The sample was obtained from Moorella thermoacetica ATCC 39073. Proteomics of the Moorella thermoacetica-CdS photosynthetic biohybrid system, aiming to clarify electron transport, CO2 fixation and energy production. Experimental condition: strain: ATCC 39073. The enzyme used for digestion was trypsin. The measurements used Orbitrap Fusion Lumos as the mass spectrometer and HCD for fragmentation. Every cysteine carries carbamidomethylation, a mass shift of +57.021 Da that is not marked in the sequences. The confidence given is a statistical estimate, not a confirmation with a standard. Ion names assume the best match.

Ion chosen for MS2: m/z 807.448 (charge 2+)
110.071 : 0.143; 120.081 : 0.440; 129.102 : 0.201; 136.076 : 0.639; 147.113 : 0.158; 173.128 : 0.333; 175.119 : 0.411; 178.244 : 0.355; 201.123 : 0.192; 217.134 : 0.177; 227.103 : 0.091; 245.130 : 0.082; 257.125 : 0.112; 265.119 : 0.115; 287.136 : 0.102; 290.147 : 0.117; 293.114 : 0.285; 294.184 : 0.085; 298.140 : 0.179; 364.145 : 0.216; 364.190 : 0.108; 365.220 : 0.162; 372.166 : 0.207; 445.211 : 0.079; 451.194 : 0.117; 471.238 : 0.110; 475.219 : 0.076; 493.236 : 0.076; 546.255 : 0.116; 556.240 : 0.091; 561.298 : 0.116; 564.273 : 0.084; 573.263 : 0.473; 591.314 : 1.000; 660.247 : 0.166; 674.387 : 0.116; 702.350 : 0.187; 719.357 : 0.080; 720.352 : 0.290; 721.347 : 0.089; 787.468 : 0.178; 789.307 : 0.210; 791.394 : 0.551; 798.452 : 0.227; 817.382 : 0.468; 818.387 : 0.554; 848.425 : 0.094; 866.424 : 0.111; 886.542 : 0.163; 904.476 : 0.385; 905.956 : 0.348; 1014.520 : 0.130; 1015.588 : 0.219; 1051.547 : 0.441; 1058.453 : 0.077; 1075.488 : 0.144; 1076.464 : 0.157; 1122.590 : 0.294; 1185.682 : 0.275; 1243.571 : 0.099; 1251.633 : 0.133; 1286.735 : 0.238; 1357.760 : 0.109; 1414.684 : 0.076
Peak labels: 175.119: y1 | 257.125: b3 | 290.147: y2 | 561.298: y5 | 674.387: y6 | 787.468: y7 | 798.452: prec-H2O(2+) | 886.542: y8 | 1015.588: y9 | 1185.682: y11 | 1286.735: y12 | 1357.760: y13
Top candidate: QGAATGLEVLILTGDR (confident, 99%)
PTMs: none
Monoisotopic mass: 1612.8784 Da
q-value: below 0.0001
Another precursor seems to contribute: SLYEAFIAEPEAFK (2+), giving 147.113: y1 | 201.123: b2 | 294.184: y2 | 364.190: b3 | 365.220: y3 | 591.314: y5 | 791.394: y7 | 904.476: y8 | 1051.547: y9 | 1122.590: y10 | 1251.633: y11 | 1414.684: y12